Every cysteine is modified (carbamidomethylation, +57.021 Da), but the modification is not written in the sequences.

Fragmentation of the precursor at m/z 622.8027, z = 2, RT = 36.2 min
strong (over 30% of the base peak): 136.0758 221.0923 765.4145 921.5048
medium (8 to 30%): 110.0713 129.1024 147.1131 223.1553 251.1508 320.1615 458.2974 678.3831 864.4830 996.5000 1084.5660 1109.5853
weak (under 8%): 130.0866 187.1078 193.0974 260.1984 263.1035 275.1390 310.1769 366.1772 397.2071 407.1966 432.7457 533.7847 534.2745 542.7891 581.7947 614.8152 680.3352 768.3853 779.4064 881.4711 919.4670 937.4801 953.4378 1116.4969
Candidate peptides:
* KYVGFDSWDK (90%)
Mods: none; Chemical formula: C59H81N13O17; Precursor error: +2.8 ppm; Intensity explained: 18%; Protein: Ubiquitin carboxyl-terminal hydrolase 15 (Usp15, Q8R5H1); Organism: Mus musculus; Precursor neutral mass: 1243.591 Da; Stretches of unproven order: V3-D9
Peak labels: y1-H2O+ 129.1024; y1-NH3+ 130.0866; immonium Y 136.0758; y1+ 147.1131; b2-NH3+ 275.1390; y8+ 953.4378; y9+ 1116.4969

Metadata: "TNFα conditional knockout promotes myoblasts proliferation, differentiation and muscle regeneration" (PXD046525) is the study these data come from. Species: Mus musculus. Sample details: material: primary myoblasts; genotype: floxed control (Tnf flox); time: 2 days differentiation; extract: cytoplasmic protein fraction. Peptides were produced with trypsin as the protease. The fragmentation method was HCD, and the measurements were made on Orbitrap Exploris 480.